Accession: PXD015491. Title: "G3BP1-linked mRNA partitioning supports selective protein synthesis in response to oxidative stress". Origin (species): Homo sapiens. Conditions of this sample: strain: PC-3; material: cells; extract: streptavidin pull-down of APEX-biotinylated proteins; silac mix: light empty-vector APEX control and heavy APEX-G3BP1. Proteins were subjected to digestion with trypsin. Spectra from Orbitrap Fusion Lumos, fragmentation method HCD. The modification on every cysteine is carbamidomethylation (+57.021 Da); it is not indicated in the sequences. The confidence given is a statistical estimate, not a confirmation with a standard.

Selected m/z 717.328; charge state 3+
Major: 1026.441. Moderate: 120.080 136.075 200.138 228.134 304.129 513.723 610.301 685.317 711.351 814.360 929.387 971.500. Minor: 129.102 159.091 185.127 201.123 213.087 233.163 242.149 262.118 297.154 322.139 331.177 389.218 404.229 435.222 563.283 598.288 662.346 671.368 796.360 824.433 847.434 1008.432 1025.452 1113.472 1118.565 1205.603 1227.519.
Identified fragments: 1026.441 [y8], 120.080 [immonium F], 929.387 [y7], 304.129 [b3-H2O], 814.360 [y6], 513.723 [y8^2+], 685.317 [y5], 200.138 [int QV-CO], 136.075 [immonium Y], 228.134 [int QV], 322.139 [b3], 1113.472 [y9], 242.149 [int LQ], 598.288 [y4], 262.118 [int FN], 662.346 [b6], 435.222 [b4], 185.127 [y1], 563.283 [b5], 1227.519 [y10], 389.218 [int FLQ], 1008.432 [y8-H2O], 213.087 [int PD]
Putative peptide: SSFLQVFNNSPDESSYYR(+10) (0.99)
Modifications: a heavy SILAC label on R18
Molecular formula: C89[13C]6H134N20[15N]4O33
Monoisotopic mass: 2148.9628 Da
Explained intensity: 69%
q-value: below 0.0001
Protein: Protein transport protein Sec23A (SEC23A, Q15436)
Organism: Homo sapiens
Measured neutral mass: 2148.962 Da
Order not fixed by the main ion series: S1-F3, F7-N8, S15-Y17